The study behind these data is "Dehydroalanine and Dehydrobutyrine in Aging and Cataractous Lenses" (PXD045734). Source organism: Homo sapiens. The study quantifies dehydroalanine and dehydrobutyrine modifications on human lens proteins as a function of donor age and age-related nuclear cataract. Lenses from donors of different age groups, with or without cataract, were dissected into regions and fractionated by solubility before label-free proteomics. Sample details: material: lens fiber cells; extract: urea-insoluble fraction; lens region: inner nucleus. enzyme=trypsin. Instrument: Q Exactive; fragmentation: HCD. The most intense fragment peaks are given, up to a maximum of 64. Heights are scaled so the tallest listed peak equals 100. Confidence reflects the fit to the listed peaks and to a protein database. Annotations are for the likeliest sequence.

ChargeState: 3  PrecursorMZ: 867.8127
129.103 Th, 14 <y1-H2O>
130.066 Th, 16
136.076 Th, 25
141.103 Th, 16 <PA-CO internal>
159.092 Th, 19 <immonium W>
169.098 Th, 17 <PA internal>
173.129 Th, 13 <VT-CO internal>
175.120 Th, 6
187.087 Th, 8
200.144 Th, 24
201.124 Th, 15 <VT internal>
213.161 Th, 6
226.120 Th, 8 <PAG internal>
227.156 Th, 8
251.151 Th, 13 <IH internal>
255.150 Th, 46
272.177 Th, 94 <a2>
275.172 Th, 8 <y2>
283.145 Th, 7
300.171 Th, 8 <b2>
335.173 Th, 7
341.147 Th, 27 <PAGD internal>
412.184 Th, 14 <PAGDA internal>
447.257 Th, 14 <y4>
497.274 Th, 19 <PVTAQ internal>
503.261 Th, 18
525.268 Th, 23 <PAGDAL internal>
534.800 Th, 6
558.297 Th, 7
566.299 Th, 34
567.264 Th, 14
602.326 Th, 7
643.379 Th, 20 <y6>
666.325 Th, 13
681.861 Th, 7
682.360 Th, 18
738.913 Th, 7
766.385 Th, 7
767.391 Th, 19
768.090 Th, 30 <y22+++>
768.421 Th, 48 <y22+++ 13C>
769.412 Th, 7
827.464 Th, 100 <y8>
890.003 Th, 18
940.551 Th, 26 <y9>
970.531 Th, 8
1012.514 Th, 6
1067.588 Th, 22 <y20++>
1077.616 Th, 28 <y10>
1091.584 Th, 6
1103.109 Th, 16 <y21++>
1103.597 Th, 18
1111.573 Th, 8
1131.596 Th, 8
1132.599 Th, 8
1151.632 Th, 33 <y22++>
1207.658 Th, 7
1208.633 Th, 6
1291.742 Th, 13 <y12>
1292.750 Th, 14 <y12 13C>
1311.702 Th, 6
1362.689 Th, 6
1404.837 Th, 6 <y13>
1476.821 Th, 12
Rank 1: WLPAGDALLQ(+0.98)MITIHLPSPVTAQK
Estimated confidence: very likely
Calculated monoisotopic mass: 2600.4036 Da
Share of listed intensity explained: 61%
Bond coverage: 11 of 23
Source protein: Elongation factor 2 (EEF2, P13639)
Residues: 343-366
Taxon: Homo sapiens